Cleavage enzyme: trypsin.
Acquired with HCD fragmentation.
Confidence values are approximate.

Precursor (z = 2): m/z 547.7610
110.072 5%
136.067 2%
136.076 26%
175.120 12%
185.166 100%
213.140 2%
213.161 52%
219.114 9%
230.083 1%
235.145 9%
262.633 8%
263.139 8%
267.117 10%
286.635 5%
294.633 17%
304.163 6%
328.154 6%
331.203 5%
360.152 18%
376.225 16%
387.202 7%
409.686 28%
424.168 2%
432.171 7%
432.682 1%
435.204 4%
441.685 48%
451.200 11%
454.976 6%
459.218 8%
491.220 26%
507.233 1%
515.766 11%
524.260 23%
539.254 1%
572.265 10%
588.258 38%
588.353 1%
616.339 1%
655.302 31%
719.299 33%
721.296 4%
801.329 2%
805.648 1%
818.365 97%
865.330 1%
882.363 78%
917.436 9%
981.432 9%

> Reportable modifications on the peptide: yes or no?
Yes, the peptide has oxidation on M6.

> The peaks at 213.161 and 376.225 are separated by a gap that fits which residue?
The gap comes to 163.064. The residue that fits is tyrosine (Y), residue mass 163.063.

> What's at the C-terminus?
Arginine, R.

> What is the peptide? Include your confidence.
IVYMHM(+15.99)ER
Estimated confidence: probable

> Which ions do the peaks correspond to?
175.120 (y1) | 304.163 (y2) | 451.200 (y3) | 588.258 (y4) | 294.633 (y4++) | 719.299 (y5) | 360.152 (y5++) | 882.363 (y6) | 441.685 (y6++) | 981.432 (y7) | 491.220 (y7++) | 213.161 (b2) | 376.225 (b3) | 387.202 (y3-CH4SO) | 524.260 (y4-CH4SO) | 262.633 (y4-CH4SO++) | 655.302 (y5-CH4SO) | 328.154 (y5-CH4SO++) | 818.365 (y6-CH4SO) | 865.330 (y6-NH3) | 409.686 (y6-CH4SO++) | 432.682 (y6-H2O++) | 917.436 (y7-CH4SO) | 459.218 (y7-CH4SO++) | 185.166 (a2) | 515.766 (p-CH4SO++) | 539.254 (p-NH3++) | 235.145 (int VY-CO) | 263.139 (int VY) | 432.171 (int YMH) | 110.072 (immonium H) | 136.076 (immonium Y)

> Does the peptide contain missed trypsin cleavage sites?
It has none.

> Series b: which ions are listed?
b2 and b3.

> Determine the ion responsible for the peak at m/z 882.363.
What appears at m/z 882.363 is y6, namely the last 6 residues (YMHMER), charge 1+.